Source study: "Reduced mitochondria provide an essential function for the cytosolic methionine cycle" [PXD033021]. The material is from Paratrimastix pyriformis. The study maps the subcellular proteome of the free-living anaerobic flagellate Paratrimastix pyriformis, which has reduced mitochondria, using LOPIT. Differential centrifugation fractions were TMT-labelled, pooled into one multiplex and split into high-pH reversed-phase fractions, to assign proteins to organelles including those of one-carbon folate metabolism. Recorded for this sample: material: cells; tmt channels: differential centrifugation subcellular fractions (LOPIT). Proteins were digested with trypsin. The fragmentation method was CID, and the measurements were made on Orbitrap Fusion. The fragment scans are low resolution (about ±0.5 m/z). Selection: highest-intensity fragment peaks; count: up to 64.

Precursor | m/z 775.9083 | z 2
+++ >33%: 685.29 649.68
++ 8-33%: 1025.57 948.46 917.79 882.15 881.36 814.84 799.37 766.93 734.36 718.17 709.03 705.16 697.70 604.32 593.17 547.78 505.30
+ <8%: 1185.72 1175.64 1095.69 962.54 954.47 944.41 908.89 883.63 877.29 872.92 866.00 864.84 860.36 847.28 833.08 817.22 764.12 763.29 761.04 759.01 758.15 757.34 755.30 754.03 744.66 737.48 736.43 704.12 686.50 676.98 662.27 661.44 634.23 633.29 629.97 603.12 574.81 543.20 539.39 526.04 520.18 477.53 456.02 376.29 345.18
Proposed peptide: [TMT6plex]-LVNEPTAAC[Carbamidomethyl]LAY (60%) or anything else (40%)
Observed mass: 1549.802 Da
Peak labels: 539.39 (b3-NH3); 685.29 (b4); 766.93 (precursor-H2O²⁺); 883.63 (b6); 954.47 (b7); 1025.57 (b8); 1185.72 (b9)